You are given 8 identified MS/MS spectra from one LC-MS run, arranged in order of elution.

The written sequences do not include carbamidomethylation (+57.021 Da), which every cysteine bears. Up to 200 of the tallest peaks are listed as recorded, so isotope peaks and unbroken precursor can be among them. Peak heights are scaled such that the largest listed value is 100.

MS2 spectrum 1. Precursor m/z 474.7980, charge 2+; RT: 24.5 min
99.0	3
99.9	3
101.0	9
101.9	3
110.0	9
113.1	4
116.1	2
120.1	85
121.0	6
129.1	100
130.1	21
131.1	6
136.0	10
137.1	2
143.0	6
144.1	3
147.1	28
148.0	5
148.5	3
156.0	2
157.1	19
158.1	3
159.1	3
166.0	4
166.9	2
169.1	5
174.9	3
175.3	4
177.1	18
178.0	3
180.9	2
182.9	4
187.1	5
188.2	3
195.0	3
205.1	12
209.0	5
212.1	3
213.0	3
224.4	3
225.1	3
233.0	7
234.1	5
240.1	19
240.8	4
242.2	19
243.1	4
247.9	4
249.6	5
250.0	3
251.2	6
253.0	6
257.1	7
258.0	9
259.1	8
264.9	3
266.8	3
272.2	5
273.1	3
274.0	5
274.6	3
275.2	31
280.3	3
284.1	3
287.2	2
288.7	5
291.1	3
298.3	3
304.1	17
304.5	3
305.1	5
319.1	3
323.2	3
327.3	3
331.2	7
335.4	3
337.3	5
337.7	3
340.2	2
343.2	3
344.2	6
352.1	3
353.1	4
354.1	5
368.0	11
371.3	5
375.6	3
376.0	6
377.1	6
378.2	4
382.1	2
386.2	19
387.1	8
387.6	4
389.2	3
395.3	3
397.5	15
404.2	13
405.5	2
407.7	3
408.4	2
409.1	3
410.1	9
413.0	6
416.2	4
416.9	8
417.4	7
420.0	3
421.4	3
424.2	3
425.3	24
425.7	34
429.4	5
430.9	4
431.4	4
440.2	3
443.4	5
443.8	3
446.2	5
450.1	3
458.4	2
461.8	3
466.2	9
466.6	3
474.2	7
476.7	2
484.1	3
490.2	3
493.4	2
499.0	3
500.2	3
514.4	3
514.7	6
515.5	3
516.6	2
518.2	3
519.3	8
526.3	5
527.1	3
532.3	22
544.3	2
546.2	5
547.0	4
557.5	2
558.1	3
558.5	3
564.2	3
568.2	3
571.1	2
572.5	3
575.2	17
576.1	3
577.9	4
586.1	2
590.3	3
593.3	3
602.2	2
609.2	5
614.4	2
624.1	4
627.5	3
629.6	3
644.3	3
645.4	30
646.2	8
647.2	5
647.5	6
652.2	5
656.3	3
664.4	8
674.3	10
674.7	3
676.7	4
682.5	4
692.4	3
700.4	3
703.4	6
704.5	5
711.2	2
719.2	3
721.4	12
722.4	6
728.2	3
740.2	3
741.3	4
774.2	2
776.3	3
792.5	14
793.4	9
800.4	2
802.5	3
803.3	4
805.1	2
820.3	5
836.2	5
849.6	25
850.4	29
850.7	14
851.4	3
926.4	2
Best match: VGFLKEKK
ID confidence: very high, 99%
Assignments:
* 120.1 = immonium F
* 129.1 = a2
* 147.1 = y1
* 157.1 = b2
* 275.2 = y2
* 304.1 = b3
* 386.2 = y3-H2O
* 404.2 = y3
* 425.7 = y7(2+)
* 532.3 = y4
* 645.4 = y5
* 674.3 = b6
* 792.5 = y6
* 793.4 = y6+i
* 802.5 = b7
* 849.6 = y7

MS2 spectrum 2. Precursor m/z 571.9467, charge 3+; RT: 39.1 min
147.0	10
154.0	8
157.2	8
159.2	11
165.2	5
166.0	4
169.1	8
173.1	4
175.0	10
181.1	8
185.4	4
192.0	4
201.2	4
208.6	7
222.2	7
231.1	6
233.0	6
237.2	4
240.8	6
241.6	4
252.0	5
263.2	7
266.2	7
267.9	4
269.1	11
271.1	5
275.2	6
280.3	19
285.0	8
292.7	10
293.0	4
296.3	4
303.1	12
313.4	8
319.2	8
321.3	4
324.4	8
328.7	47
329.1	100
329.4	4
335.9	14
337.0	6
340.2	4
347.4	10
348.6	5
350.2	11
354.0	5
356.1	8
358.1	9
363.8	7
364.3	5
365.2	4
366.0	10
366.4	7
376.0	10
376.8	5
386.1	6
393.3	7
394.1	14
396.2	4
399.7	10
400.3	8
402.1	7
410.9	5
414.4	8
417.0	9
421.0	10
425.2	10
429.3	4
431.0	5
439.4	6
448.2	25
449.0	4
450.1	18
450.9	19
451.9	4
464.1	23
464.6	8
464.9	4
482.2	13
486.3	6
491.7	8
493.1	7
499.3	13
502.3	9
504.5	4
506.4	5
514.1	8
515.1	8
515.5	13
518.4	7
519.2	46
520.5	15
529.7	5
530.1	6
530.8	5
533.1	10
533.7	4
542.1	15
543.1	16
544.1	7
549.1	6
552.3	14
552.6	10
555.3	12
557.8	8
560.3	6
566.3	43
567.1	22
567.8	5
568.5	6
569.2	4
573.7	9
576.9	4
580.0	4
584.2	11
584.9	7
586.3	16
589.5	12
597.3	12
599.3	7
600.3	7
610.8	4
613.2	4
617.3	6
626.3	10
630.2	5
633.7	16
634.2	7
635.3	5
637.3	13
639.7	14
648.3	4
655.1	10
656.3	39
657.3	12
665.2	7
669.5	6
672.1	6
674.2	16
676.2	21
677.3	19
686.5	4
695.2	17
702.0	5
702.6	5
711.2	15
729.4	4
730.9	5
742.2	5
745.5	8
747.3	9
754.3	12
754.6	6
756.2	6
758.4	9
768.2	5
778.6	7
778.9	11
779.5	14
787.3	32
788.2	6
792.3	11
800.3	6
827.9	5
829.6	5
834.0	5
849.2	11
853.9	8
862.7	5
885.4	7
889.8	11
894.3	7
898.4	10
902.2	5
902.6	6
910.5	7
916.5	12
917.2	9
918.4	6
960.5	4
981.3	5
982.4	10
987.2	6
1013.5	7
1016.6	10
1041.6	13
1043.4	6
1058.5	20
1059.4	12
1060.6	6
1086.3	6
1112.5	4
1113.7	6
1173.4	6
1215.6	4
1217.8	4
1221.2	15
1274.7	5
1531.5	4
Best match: RREVDAAEMHAICR
ID confidence: very high, 99%
Assignments:
* 175.0 = y1
* 328.7 = b5(2+) or y5(2+)
* 399.7 = b7(2+)
* 425.2 = b3-NH3 or y11(3+)
* 448.2 = y3
* 519.2 = y4
* 566.3 = precursor-H2O(3+)
* 633.7 = b11(2+)
* 637.3 = y11(2+)
* 656.3 = y5 or b5
* 779.5 = y13(2+)
* 787.3 = y6
* 788.2 = y6+i
* 916.5 = y7
* 1058.5 = b9 or y9

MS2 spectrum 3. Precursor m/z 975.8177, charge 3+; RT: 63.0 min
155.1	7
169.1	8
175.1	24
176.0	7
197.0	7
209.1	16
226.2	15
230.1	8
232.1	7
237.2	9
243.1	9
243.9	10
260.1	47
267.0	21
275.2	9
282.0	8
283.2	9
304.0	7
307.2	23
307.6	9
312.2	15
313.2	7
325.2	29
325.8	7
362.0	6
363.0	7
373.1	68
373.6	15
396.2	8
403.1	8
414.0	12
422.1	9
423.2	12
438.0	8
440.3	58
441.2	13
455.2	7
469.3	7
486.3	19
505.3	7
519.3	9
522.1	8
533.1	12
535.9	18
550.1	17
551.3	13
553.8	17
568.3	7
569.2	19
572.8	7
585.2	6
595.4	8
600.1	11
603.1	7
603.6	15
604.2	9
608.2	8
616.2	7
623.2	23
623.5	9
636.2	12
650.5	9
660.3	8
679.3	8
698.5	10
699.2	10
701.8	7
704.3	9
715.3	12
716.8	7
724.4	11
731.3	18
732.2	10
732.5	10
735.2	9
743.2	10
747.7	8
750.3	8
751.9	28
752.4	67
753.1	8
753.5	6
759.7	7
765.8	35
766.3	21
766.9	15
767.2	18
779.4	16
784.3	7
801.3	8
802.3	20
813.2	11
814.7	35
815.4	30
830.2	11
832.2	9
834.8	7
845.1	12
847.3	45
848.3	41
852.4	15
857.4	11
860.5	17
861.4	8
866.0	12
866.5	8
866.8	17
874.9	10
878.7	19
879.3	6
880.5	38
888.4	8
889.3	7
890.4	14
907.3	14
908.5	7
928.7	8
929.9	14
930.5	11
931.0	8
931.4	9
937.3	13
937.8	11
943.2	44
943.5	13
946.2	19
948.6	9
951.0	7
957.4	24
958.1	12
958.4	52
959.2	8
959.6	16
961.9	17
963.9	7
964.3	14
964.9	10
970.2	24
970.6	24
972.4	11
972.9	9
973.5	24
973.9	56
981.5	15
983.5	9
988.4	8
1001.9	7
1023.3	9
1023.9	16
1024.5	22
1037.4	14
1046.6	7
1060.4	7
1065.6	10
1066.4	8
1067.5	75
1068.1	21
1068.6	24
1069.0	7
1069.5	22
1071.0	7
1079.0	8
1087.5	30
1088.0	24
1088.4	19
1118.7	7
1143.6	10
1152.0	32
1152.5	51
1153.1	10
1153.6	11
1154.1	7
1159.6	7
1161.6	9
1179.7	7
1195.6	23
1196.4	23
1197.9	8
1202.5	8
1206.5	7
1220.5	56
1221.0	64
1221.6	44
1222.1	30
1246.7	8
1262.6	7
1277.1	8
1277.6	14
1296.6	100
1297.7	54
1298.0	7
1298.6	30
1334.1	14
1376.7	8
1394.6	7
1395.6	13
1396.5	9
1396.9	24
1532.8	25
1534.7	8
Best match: VCLLHEKTPVSEHVTKCCSGSLVER
ID confidence: very high, 99%
Assignments:
* 175.1 = y1
* 232.1 = a2
* 260.1 = b2
* 312.2 = b5(2+)
* 373.1 = b3
* 486.3 = b4
* 698.5 = y12(2+)
* 724.4 = a6
* 752.4 = b6
* 765.8 = b13(2+)
* 815.4 = b14(2+)
* 866.0 = b15(2+) or y15-H2O(2+)
* 874.9 = y15(2+) or b23(3+)
* 880.5 = b7
* 890.4 = y8-NH3
* 929.9 = b16(2+)
* 943.2 = y24(3+)
* 972.9 = y17(2+)
* 981.5 = b8
* 1067.5 = y9
* 1087.5 = y19(2+)
* 1152.5 = y20(2+)
* 1159.6 = b10-H2O
* 1195.6 = y10
* 1221.0 = y21(2+)
* 1246.7 = b11-H2O
* 1277.1 = y22(2+)
* 1296.6 = y11
* 1297.7 = y11+i
* 1395.6 = y12
* 1396.5 = y12+i
* 1532.8 = y13

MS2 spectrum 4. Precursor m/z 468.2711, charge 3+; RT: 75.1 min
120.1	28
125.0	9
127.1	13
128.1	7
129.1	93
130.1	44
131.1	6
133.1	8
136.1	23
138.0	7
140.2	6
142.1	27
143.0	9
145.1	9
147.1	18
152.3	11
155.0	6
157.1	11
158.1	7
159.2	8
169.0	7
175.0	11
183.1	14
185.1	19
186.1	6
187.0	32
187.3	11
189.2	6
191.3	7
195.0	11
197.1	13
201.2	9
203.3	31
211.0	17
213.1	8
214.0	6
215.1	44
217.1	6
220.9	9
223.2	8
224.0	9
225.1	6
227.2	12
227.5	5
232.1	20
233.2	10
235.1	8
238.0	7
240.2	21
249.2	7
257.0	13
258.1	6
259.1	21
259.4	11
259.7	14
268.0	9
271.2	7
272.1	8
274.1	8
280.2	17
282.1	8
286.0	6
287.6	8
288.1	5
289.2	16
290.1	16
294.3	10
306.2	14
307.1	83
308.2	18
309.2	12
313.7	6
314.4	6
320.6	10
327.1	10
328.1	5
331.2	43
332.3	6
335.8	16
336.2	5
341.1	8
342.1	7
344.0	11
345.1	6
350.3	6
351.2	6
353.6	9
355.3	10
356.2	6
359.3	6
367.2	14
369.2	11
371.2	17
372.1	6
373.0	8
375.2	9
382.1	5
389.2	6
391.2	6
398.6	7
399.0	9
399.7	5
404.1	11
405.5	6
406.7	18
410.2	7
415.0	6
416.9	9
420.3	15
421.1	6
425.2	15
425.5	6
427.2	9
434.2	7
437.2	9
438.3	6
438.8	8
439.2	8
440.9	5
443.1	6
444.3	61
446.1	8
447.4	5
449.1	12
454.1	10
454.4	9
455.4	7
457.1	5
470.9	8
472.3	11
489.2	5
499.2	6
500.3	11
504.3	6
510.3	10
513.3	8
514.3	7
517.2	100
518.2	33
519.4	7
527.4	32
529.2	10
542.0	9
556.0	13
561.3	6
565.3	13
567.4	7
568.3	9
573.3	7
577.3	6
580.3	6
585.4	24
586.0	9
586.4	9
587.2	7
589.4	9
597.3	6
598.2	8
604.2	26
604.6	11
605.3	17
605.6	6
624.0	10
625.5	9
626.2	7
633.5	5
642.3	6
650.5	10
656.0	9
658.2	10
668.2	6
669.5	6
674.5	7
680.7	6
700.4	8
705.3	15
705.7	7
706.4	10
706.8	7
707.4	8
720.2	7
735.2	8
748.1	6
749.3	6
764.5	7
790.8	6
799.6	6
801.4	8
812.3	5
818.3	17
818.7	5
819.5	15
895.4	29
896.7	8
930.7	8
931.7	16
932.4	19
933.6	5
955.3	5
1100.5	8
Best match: LTEKILTSPLCK
ID confidence: very high, 99%
Assignments:
* 129.1 = y1-H2O
* 147.1 = y1
* 187.0 = a2
* 197.1 = b2-H2O
* 215.1 = b2
* 307.1 = y2
* 420.3 = y3
* 444.3 = b8(2+) or a4
* 472.3 = b4
* 517.2 = y4
* 518.2 = y4+i
* 567.4 = b5-H2O
* 568.3 = b5-NH3
* 585.4 = b5
* 604.2 = y5
* 705.3 = y6
* 818.3 = y7

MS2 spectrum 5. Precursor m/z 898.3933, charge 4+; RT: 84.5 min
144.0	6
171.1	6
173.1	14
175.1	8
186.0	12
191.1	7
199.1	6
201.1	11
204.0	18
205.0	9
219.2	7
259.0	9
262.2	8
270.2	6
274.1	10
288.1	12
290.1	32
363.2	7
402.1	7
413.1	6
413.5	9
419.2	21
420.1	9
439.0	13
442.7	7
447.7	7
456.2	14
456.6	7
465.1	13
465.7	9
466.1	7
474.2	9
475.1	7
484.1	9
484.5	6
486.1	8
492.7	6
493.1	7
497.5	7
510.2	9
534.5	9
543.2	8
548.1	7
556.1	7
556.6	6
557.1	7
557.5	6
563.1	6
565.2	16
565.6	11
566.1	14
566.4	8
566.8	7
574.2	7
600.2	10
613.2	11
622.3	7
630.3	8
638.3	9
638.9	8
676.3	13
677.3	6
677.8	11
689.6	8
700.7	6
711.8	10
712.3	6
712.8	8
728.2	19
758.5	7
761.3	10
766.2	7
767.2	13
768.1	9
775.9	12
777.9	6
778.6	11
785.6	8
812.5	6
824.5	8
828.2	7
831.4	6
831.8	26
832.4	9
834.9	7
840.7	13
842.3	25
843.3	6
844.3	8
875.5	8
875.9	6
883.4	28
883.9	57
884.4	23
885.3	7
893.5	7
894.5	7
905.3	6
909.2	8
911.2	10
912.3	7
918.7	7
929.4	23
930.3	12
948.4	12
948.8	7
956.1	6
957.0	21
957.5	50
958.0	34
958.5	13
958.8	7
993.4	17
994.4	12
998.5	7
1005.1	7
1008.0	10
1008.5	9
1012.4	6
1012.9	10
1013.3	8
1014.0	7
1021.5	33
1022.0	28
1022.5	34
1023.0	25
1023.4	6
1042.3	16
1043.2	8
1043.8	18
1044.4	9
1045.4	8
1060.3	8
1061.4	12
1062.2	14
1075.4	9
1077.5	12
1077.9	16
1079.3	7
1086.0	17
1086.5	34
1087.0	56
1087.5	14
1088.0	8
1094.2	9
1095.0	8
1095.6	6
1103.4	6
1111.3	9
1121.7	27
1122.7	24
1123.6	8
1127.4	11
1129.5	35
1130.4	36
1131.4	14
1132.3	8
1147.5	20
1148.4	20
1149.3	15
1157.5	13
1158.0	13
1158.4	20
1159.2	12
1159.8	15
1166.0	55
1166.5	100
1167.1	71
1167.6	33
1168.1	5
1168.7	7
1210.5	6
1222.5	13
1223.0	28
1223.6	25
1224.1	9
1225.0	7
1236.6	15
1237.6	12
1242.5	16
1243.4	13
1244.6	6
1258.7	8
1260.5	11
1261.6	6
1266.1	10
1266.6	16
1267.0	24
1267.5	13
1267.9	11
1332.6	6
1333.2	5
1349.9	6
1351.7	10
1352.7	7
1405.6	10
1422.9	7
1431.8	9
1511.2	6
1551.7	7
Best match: STCHNQNSMSICEEFSQQADDKGCFRQVVK
ID confidence: very high, 99%
Assignments:
* 171.1 = b2-H2O
* 486.1 = b4
* 600.2 = b5
* 728.2 = b6
* 842.3 = b7
* 843.3 = b7+i
* 883.9 = y15(2+)
* 929.4 = b8
* 930.3 = b8+i
* 957.0 = b16(2+) or y16(2+)
* 993.4 = y8
* 994.4 = y8+i
* 1042.3 = b9-H2O
* 1043.2 = b9-H2O+i
* 1060.3 = b9
* 1086.5 = y18(2+)
* 1121.7 = y9
* 1122.7 = y9+i
* 1129.5 = b10-H2O
* 1130.4 = b10-NH3
* 1131.4 = b10-NH3+i
* 1147.5 = b10
* 1166.0 = y19(2+)
* 1222.5 = y20(2+)
* 1236.6 = y10
* 1237.6 = y10+i
* 1242.5 = b11-H2O
* 1243.4 = b11-H2O+i
* 1260.5 = b11
* 1261.6 = b11+i
* 1266.1 = y21(2+)
* 1351.7 = y11
* 1352.7 = y11+i
* 1422.9 = y12

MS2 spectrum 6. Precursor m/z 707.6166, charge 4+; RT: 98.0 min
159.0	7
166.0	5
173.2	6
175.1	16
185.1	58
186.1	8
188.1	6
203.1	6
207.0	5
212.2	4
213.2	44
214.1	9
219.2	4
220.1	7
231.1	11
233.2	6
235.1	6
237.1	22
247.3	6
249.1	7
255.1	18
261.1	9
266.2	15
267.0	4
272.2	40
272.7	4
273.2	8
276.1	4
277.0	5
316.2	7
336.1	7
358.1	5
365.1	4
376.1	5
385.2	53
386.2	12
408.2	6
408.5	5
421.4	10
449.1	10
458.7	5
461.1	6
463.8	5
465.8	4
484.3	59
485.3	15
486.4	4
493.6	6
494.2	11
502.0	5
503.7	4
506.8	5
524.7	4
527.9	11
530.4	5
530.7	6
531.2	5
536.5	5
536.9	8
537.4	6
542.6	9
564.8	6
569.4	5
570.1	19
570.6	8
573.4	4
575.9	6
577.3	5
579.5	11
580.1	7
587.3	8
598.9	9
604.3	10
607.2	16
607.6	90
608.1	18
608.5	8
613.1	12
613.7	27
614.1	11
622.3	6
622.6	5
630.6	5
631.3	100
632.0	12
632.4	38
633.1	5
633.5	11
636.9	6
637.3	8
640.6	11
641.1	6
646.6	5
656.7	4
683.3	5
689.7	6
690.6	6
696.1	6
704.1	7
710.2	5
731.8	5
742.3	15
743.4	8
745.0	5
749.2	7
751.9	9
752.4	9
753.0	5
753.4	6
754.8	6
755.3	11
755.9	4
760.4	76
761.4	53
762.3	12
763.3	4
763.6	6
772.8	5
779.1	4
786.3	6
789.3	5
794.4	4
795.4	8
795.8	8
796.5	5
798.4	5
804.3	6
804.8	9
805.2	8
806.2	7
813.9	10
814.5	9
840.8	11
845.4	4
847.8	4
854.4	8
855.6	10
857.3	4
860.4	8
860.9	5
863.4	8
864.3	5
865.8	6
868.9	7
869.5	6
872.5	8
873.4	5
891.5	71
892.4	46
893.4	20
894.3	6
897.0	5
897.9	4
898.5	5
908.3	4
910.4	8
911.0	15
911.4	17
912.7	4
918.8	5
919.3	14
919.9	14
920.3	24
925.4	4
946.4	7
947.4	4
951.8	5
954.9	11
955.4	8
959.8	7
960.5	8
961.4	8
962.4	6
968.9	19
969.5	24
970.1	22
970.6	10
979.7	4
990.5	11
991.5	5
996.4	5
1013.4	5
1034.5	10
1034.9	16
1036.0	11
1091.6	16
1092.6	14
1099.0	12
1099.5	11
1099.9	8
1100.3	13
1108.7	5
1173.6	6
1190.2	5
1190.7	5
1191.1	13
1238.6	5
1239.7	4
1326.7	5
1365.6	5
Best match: IVVHKESGEKEEHSFTVMEFVLPR
ID confidence: very high, 99%
Assignments:
* 175.1 = y1
* 185.1 = a2
* 213.2 = b2
* 255.1 = y2-NH3
* 272.2 = y2
* 385.2 = y3
* 386.2 = y3+i
* 484.3 = y4
* 485.3 = y4+i
* 577.3 = b5
* 631.3 = y5
* 751.9 = b13(2+)
* 760.4 = y6
* 891.5 = y7
* 892.4 = y7+i
* 910.4 = b16-H2O(2+)
* 969.5 = b17(2+)
* 990.5 = y8
* 991.5 = y8+i
* 1034.5 = b18(2+)
* 1091.6 = y9
* 1099.0 = b19(2+)
* 1238.6 = y10
* 1239.7 = y10+i

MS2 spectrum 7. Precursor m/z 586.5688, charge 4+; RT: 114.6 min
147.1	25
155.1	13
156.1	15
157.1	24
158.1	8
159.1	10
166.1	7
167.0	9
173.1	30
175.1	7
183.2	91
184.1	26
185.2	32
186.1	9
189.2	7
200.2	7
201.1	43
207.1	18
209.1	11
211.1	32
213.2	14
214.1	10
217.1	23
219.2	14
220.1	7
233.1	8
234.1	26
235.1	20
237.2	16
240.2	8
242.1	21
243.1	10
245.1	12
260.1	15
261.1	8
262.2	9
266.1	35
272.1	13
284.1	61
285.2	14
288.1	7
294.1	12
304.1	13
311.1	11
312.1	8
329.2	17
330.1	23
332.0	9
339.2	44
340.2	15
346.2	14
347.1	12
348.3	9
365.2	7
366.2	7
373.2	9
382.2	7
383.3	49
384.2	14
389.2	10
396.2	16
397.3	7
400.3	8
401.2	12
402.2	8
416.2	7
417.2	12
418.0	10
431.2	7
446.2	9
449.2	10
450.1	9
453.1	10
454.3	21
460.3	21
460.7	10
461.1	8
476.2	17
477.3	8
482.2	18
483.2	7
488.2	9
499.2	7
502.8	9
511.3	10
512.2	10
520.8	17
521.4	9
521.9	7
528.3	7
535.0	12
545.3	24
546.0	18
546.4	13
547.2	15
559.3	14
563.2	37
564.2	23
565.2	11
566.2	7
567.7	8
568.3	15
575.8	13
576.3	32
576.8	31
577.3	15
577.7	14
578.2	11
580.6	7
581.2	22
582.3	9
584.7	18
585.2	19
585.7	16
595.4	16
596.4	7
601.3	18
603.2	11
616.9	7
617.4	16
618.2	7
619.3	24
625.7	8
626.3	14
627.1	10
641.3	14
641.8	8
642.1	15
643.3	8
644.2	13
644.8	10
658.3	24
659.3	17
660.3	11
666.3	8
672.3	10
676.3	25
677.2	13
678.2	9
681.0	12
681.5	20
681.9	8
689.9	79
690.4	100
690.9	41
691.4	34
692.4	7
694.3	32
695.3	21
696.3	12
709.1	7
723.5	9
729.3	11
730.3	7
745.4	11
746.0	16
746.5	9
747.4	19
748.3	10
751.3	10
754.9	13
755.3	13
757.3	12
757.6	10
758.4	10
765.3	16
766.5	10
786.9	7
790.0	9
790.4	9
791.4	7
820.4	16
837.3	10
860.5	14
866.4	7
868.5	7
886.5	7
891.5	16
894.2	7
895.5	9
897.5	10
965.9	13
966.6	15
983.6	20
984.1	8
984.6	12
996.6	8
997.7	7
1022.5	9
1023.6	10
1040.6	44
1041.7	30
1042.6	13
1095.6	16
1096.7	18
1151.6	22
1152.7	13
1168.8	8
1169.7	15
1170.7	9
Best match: QMSFSLAAEPIQGPYKIVVHK
ID confidence: very high, 99%
Assignments:
* 147.1 = y1
* 260.1 = b2
* 266.1 = y2-H2O
* 284.1 = y2
* 329.2 = b3-H2O
* 330.1 = b3-NH3
* 365.2 = y3-H2O
* 383.3 = y3
* 384.2 = y3+i
* 476.2 = b4-H2O
* 482.2 = y4
* 483.2 = y4+i
* 563.2 = b5-H2O
* 581.2 = b5
* 582.3 = b5+i
* 595.4 = y5
* 596.4 = y5+i
* 676.3 = b6-H2O
* 689.9 = y12(2+)
* 694.3 = b6
* 723.5 = y6
* 729.3 = b14(2+)
* 747.4 = b7-H2O
* 765.3 = b7
* 790.0 = y14(2+)
* 868.5 = y7-H2O
* 886.5 = y7
* 966.6 = y8-NH3
* 983.6 = y8
* 1040.6 = y9
* 1041.7 = y9+i

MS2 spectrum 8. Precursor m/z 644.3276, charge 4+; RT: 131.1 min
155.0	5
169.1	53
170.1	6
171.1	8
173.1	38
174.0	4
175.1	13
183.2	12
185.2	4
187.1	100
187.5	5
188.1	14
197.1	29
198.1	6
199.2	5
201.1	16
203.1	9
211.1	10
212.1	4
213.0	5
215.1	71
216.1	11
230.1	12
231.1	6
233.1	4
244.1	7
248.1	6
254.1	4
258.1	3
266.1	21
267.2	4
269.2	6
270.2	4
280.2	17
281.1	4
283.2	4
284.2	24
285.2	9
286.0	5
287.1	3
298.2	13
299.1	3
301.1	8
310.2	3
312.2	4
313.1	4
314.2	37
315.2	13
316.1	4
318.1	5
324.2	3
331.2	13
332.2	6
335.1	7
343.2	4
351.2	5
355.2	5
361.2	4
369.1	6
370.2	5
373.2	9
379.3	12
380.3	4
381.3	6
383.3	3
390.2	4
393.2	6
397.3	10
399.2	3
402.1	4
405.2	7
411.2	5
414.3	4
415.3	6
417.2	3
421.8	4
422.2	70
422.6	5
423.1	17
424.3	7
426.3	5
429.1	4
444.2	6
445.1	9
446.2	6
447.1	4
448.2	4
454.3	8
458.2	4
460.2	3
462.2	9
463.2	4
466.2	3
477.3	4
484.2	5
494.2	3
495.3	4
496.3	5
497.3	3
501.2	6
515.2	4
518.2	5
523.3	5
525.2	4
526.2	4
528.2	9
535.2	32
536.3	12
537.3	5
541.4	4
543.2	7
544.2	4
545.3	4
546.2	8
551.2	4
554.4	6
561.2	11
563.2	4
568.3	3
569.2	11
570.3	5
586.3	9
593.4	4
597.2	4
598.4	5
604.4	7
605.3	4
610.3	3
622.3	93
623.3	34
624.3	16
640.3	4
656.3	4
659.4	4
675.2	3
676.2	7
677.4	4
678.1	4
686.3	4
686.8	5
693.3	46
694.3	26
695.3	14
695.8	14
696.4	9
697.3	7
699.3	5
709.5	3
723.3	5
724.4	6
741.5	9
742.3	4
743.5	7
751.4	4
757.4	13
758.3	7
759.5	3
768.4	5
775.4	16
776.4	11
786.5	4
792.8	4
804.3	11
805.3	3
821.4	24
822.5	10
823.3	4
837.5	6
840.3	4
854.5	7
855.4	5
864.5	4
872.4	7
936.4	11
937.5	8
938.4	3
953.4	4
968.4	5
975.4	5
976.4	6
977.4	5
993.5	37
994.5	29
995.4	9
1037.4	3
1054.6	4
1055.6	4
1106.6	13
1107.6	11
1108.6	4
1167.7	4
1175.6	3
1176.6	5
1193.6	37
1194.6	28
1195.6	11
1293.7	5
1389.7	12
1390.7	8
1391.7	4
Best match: DVVMTQTPLSLPVSLGDQASISCR
ID confidence: very high, 99%
Assignments:
* 175.1 = y1
* 187.1 = a2
* 197.1 = b2-H2O
* 215.1 = b2
* 314.2 = b3
* 335.1 = y2
* 422.2 = y3
* 445.1 = b4
* 528.2 = b5-H2O
* 535.2 = y4
* 536.3 = y4+i
* 546.2 = b5
* 622.3 = y5
* 623.3 = y5+i
* 693.3 = y6
* 694.3 = y6+i
* 695.8 = y13(2+)
* 757.4 = b7-H2O
* 758.3 = b7-H2O+i
* 775.4 = b7
* 821.4 = y7
* 822.5 = y7+i
* 872.4 = b8
* 936.4 = y8
* 937.5 = y8+i
* 993.5 = y9
* 994.5 = y9+i
* 1106.6 = y10
* 1107.6 = y10+i
* 1193.6 = y11
* 1194.6 = y11+i
* 1389.7 = y13
* 1390.7 = y13+i

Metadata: The sample was prepared from Mus musculus. Digestion enzyme: trypsin. Fragment tolerance: 0.5 m/z.